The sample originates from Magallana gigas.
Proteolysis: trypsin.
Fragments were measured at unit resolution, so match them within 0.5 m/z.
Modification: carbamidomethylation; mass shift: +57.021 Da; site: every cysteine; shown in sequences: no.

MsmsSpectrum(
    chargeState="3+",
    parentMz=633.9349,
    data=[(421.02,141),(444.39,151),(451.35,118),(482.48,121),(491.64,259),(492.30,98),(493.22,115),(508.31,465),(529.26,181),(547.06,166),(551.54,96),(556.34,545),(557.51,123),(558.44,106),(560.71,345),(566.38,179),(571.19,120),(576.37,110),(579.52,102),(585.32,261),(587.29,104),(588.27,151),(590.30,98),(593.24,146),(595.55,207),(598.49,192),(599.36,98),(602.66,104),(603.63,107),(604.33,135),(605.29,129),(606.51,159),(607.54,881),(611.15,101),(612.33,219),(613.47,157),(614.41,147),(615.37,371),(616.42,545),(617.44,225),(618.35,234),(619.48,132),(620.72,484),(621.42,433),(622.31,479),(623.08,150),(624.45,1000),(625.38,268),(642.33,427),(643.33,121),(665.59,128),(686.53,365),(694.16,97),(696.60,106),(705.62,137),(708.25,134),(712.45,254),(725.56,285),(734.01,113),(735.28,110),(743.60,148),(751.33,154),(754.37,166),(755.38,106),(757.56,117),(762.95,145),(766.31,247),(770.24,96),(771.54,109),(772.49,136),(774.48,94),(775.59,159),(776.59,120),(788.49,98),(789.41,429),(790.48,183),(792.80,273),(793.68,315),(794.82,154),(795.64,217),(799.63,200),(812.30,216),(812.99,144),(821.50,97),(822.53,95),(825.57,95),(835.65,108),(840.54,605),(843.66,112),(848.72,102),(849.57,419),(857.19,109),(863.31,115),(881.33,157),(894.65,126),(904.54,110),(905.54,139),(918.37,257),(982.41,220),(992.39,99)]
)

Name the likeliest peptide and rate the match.
SDPDNLFETDEEGFER 0.99

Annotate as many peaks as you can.
mz,ion
451.35,y3
508.31,y4
529.26,b5
556.34,y9^2+
642.33,b6
643.33,b6 iso1
686.53,y11^2+
725.56,b13^2+
743.60,y12^2+
766.31,y6
789.41,b7
790.48,b7 iso1
849.57,y14^2+
881.33,y7
918.37,b8
982.41,y8

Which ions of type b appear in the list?
b5, b6, b7, b8 and b13.